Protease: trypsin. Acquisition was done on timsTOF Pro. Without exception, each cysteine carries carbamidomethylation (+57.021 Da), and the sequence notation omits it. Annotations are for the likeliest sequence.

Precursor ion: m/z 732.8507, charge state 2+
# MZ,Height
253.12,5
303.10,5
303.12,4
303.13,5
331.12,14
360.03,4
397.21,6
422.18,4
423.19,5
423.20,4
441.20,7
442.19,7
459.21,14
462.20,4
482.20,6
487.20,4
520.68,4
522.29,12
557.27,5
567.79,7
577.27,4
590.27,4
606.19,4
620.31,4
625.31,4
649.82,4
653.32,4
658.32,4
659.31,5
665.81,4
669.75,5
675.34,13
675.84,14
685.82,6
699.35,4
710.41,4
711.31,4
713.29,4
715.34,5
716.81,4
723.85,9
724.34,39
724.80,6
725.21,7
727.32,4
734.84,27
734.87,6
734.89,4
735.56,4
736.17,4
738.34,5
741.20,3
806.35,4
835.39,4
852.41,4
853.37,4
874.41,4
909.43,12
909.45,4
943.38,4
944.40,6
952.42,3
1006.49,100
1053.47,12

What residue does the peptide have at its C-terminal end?
Arginine (R)

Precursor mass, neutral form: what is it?
Neutral mass = 2 × (m/z − 1.00728) = 1463.687 Da.

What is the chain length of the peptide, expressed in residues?
Number of residues: 13.

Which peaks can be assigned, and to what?
| m/z | ion |
|---|---|
| 522.29 | y4 |
| 852.41 | y7 |
| 909.45 | y8 |
| 1006.49 | y9 |
| 567.79 | y10++ |
| 675.34 | y12++ |
| 331.12 | b3 |
| 459.21 | b4 |
| 727.32 | b7 |
| 620.31 | y5-NH3 |
| 835.39 | y7-NH3 |
| 441.20 | b4-H2O |
| 442.19 | b4-NH3 |
| 303.13 | a3 |
| 723.85 | prec-H2O++ |
| 724.34 | prec-NH3++ |
| 397.21 | internal-NKPG |
| 675.84 | y12++ isotope |

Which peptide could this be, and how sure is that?
DTNKPGNTDFSIR
Conf.: secure, 99%

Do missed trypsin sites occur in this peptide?
No missed sites.

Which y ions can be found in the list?
y4, y7, y8, y9, y10 and y12.